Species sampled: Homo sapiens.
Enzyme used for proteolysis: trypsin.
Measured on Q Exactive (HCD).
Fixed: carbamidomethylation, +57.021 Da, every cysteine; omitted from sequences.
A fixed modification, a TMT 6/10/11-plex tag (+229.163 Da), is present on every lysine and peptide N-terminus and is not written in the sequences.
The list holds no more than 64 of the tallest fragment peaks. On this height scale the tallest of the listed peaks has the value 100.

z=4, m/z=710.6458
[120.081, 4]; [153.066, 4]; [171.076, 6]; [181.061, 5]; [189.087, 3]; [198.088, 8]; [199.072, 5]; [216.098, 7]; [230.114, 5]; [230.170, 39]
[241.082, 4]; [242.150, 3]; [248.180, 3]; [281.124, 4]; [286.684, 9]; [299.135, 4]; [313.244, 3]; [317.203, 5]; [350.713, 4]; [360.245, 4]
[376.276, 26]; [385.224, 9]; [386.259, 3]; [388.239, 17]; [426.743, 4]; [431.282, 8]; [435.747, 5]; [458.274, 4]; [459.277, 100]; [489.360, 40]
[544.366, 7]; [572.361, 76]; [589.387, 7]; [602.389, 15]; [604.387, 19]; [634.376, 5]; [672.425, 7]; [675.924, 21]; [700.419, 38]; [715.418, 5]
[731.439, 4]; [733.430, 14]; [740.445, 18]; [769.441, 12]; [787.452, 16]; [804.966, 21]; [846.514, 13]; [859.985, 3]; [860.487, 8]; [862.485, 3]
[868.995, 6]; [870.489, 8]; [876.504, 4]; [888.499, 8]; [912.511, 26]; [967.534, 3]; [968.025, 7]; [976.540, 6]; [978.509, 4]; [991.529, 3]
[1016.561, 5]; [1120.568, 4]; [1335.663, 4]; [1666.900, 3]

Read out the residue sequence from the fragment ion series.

The precursor at m/z 710.6458 with charge 4+ has a neutral mass of 2838.554 Da.

Reading from the C-terminal end, the y series starts at water plus a proton (19.018):
y1 376.276: +357.258 = K(+229.16)
y2 489.360: +113.084 = L/I
y3 604.387: +115.027 = D
y4 733.430: +129.043 = E
y5 846.514: +113.084 = L/I
Remaining mass between the last y ion and MH+: 1993.05 = an unresolved gap

b ladder as read from the N-terminus, with a proton (1.007) as the base:
b1 317.203: +316.196 = S with the terminal +229.16
b2 388.239: +71.036 = A
b3 459.277: +71.038 = A
b4 572.361: +113.084 = L/I
b5 700.419: +128.058 = Q
b6 787.452: +87.033 = S
b7 888.499: +101.047 = T
b8 1016.561: +128.062 = Q

Across the two ladders, b 1016.561 to the complement of y 846.514: 977.49 = an unresolved gap

Sequence with mass gaps: SAALQSTQ[977.49 Da]LEDLK. Any L could be I.

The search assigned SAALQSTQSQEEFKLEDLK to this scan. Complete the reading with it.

The gap of 977.49 is SQEEFK[+229.1629], calculated 977.502.
Calculated mass 2838.558 Da; observed 2838.554 Da.

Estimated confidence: 99%
Ions assigned:
* 376.276 = y1
* 489.360 = y2
* 604.387 = y3
* 733.430 = y4
* 846.514 = y5
* 602.389 = y6²⁺
* 675.924 = y7²⁺
* 740.445 = y8²⁺
* 804.966 = y9²⁺
* 868.995 = y10²⁺
* 912.511 = y11²⁺
* 976.540 = y12²⁺
* 317.203 = b1
* 388.239 = b2
* 459.277 = b3
* 572.361 = b4
* 700.419 = b5
* 787.452 = b6
* 888.499 = b7
* 1016.561 = b8
* 715.418 = y4-H2O
* 731.439 = y8-H2O²⁺
* 859.985 = y10-H2O²⁺
* 860.487 = y10-NH3²⁺
* 967.534 = y12-H2O²⁺
* 968.025 = y12-NH3²⁺
* 769.441 = b6-H2O
* 870.489 = b7-H2O
* 360.245 = a2
* 431.282 = a3
* 544.366 = a4
* 672.425 = a5
* 171.076 = ST-H2O internal
* 189.087 = ST internal
* 198.088 = QS-H2O internal
* 216.098 = QS internal
* 230.114 = TQ internal
* 242.150 = LQ internal
* 634.376 = EFK internal
* 120.081 = immonium F
* 230.170 = intact tag